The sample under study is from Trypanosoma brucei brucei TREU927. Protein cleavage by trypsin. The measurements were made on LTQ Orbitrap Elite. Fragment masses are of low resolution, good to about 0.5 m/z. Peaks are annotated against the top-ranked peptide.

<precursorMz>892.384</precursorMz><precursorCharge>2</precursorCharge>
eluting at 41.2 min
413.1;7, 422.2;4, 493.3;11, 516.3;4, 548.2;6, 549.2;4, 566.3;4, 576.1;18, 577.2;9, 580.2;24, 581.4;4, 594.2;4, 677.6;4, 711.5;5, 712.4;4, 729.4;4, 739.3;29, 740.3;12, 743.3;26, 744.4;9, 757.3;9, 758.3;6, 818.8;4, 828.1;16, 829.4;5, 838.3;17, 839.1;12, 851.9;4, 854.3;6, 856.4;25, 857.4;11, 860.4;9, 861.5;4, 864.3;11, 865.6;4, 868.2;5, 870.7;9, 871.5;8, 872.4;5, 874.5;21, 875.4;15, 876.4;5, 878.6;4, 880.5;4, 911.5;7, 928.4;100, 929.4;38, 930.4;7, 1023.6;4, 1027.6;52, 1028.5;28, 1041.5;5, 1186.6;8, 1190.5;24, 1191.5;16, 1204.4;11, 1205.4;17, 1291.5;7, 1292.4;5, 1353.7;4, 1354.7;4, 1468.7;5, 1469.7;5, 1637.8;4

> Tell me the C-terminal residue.
Lysine [K].

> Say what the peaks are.
413.1 (b3-H2O) | 422.2 (y3) | 493.3 (y4) | 566.3 (a4) | 576.1 (b4-H2O) | 577.2 (b4-H2O iso1) | 580.2 (y5) | 581.4 (y5 iso1) | 594.2 (b4) | 729.4 (a5) | 739.3 (b5-H2O) | 740.3 (b5-H2O iso1) | 743.3 (y6) | 744.4 (y6 iso1) | 757.3 (b5) | 758.3 (b5 iso1) | 818.8 (y13-H2O²⁺) | 828.1 (y13²⁺) | 838.3 (b6-H2O) | 854.3 (y7-NH3) | 856.4 (b6) | 857.4 (b6 iso1) | 928.4 (y8) | 929.4 (y8 iso1) | 1027.6 (y9) | 1028.5 (y9 iso1) | 1041.5 (b8) | 1186.6 (b9-H2O) | 1190.5 (y10) | 1191.5 (y10 iso1) | 1204.4 (b9) | 1291.5 (b10) | 1292.4 (b10 iso1) | 1353.7 (y11) | 1468.7 (y12)

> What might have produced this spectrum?
EWDYYVGQYSAQM[Oxidation]K - confident

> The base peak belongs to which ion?
That's y8 at m/z 928.4, in other words the last 8 residues (GQYSAQMK), charge 1+.

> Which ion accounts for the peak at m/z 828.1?
m/z 828.1, ion y13²⁺, the last 13 residues (WDYYVGQYSAQMK), charge 2+.

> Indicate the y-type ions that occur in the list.
y3, y4, y5, y6, y8, y9, y10, y11, y12 and y13.

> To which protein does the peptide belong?
Large ribosomal subunit protein mL43 (Tb04.3I12.430, Q583E5), residues 140 to 153.